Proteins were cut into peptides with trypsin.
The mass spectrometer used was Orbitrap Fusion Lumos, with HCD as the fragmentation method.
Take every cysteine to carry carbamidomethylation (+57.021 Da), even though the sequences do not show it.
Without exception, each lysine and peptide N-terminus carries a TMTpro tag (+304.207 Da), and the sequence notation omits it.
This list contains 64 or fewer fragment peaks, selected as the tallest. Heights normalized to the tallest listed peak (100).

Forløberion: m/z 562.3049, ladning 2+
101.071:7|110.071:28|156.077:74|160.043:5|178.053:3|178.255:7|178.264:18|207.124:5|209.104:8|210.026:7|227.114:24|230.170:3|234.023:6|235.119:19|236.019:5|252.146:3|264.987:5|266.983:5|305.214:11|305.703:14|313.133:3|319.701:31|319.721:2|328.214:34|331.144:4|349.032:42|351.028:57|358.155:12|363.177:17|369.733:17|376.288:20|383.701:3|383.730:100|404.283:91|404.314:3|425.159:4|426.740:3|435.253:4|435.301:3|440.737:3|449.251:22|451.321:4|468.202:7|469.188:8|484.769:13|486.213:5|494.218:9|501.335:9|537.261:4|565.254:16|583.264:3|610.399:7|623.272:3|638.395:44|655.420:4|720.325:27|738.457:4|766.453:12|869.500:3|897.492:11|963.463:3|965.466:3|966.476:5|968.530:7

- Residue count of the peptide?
  Peptide length = 7 residues.

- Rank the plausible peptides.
    VPHQMAH | 99%

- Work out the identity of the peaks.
  - b4 2+, 383.73
- b1, 404.28
- y1, 156.08
- b3, 638.40
- immonium H, 110.07
- y6, 720.33
- y2, 227.11
- b5 2+, 449.25
- a1, 376.29
- int. PH, 235.12
- int. PHQ, 363.18
- int. PHQMA, 565.25
- b6 2+, 484.77
- y3, 358.16
- b4, 766.45
- tag ion, 305.21
- b5, 897.49
- b2, 501.34
- int. PHQM, 494.22
- y4-NH3, 469.19
- y2-H2O, 209.10
- immonium Q, 101.07
- y4-H2O, 468.20
- b6, 968.53
- a3, 610.40
- int. PH-CO, 207.12
- y4, 486.21
- a4, 738.46
- int. QMA, 331.14
- y5, 623.27
- a5, 869.50
- b5-NH3 2+, 440.74

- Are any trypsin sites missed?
  Zero missed sites.

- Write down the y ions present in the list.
  y1, y2, y3, y4, y5 and y6.